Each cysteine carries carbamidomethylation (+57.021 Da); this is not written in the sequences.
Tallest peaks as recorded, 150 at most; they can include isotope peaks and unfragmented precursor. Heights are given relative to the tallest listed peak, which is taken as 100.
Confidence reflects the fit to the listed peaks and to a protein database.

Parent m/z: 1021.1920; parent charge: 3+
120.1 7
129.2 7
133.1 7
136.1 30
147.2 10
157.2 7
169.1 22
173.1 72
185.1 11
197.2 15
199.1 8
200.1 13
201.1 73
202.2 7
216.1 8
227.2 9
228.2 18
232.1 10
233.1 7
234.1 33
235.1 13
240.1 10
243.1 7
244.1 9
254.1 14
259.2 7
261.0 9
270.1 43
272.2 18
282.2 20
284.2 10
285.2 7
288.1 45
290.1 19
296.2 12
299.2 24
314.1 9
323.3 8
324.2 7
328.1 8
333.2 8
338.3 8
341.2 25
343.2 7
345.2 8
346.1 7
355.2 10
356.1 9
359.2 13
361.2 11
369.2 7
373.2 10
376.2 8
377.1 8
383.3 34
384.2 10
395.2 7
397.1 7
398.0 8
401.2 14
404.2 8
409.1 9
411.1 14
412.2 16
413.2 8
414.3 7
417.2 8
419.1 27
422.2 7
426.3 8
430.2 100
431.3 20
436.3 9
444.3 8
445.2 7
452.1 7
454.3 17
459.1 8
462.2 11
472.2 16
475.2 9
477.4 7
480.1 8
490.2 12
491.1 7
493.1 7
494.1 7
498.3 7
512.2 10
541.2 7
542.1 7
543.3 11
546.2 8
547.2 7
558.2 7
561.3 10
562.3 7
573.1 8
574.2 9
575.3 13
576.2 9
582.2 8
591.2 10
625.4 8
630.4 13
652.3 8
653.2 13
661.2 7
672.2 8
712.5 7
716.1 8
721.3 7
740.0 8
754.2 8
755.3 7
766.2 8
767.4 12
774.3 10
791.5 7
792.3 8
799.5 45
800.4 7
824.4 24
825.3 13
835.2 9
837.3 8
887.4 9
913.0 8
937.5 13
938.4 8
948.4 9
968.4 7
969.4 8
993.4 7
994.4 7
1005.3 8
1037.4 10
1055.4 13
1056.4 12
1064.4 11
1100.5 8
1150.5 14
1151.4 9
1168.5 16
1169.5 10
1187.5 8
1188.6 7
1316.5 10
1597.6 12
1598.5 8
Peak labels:
430.2: y4
201.1: b2
173.1: a2
288.1: b3
799.5: y15++
270.1: b3-H2O
383.3: b4-H2O
234.1: y2
136.1: immonium Y
824.4: y8
431.3: y4 isotope
272.2: y5++
454.3: b5-H2O
412.2: y4-H2O
472.2: b5
401.2: b4
825.3: y8 isotope
630.4: y6
937.5: y9
767.4: y7
543.3: y5
147.2: y1
1316.5: y12 or b24++
384.2: b4-H2O isotope
373.2: a4
333.2: y3
1187.5: y11
1100.5: y10
216.1: y2-H2O or y4++
938.4: y9 isotope
1005.3: y19++
444.3: a5
969.4: y18++
913.0: y17++
1188.6: y11 isotope
Top hit: SISLACEEYALNLPAIESYIGHSIPVSK
Assignment confidence: high
PTMs: only the fixed ones
Elemental formula: C137H217N33O44S
Bonds covered: 19 of 27
Precursor neutral mass: 3060.554 Da
Stretches of unproven order: S1-I2, C6-Y9, N12-L13, P14-E17

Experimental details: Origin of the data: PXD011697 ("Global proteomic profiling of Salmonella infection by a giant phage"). The biological source of the sample is Salmonella phage SPN3US. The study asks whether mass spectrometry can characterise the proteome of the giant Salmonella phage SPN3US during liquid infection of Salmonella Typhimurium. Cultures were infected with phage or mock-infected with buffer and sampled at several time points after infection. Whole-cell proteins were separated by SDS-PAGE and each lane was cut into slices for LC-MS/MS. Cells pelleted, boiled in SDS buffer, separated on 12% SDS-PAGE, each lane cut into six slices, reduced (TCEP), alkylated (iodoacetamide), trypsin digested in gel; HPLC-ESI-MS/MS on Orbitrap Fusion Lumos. Sample conditions: material: cells; medium: M9CA medium with glucose. Proteolysis was carried out with trypsin. Measurements were performed with Orbitrap Fusion Lumos as the instrument. Fragment tolerance: 0.5 m/z.